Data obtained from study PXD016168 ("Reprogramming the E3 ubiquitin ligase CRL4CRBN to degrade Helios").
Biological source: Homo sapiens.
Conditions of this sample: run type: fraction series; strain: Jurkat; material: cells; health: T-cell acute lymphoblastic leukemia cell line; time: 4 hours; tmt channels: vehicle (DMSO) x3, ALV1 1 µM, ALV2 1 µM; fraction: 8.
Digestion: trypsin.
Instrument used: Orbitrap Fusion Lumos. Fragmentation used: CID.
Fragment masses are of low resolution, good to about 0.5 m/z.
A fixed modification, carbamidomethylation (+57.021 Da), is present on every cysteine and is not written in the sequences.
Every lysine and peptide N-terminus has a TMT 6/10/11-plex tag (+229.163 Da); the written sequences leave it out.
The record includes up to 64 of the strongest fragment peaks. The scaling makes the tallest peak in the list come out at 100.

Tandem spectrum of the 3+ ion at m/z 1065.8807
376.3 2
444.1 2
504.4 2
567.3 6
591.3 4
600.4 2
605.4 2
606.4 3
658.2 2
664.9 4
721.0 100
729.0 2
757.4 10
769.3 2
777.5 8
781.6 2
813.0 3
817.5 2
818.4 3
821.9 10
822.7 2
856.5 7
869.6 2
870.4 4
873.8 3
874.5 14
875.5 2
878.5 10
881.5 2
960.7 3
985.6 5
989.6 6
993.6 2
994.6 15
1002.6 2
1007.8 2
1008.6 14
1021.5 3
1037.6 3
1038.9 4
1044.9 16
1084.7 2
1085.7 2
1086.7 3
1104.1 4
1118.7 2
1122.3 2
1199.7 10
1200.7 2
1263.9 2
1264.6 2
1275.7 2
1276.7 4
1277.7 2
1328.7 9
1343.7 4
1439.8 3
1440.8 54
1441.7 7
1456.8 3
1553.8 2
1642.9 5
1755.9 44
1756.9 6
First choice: VGANGEVETLEQGELPPQEDPSWQK (prob. 99%)
Theoretical neutral mass: 3194.6137 Da | Precursor mass error: +2.0 ppm | Organism: Homo sapiens | Precursor neutral mass: 3194.620 Da | Order not shown by the fragments: V1-E8, G13-E14, P17-E19, S22-W23
Explained peaks: 376.3 y1 | 504.4 y2 | 664.9 b11^2+ | 721.0 y10^2+ | 757.4 b6 or b13^2+ | 777.5 y4 | 813.0 b14-H2O^2+ | 821.9 b14^2+ | 869.6 b15-H2O^2+ | 870.4 y13^2+ | 874.5 y5 | 875.5 y5 isotope | 878.5 b15^2+ | 985.6 b8 | 989.6 y6 | 1086.7 b9 | 1104.1 b19^2+ | 1199.7 b10 | 1200.7 b10 isotope | 1275.7 y20-H2O^2+ | 1328.7 b11 | 1343.7 y9 | 1439.8 b12-NH3 | 1440.8 y10 | 1441.7 y10 isotope | 1456.8 b12 | 1642.9 b14 | 1755.9 b15 | 1756.9 b15 isotope